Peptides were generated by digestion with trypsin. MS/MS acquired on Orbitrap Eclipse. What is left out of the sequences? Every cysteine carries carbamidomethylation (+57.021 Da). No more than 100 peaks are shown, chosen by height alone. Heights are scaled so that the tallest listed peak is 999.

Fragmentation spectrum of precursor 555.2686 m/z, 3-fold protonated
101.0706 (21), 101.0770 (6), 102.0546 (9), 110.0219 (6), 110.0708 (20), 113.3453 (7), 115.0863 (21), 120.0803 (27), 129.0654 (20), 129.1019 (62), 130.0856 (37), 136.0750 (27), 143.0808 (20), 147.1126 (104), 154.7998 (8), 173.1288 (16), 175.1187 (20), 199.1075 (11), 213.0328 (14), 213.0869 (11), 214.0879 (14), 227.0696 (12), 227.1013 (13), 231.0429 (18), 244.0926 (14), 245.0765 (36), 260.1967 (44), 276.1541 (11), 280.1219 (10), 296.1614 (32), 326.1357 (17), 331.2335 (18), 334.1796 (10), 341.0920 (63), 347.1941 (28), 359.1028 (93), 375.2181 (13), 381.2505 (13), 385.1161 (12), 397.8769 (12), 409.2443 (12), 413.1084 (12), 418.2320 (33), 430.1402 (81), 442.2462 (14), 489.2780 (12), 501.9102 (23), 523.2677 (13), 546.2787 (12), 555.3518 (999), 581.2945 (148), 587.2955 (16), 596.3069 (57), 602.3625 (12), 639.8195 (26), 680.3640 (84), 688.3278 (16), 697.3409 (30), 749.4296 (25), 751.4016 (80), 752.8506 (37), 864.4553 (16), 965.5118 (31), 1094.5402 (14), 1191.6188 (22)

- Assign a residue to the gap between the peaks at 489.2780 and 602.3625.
  Gap 113.0845: leucine or isoleucine (L/I), residue mass 113.0841.

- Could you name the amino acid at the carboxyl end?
  K, lysine.

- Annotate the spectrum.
  101.0706,Imm-Q
102.0546,Imm-E
115.0863,a2
120.0803,Imm-F
129.1019,y1-H2O
130.0856,y1-NH3
143.0808,b2
147.1126,y1
276.1541,y2
375.2181,y6²⁺
489.2780,y4
587.2955,y10-H2O²⁺
596.3069,y10²⁺
602.3625,y5
639.8195,y11²⁺
688.3278,y12-H2O²⁺
697.3409,y12²⁺
749.4296,y6
752.8506,y13-NH3²⁺
864.4553,y7
965.5118,y8
1094.5402,y9
1191.6188,y10

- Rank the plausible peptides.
  AAQDSPETDFLRGEK
Estimated confidence: 0.99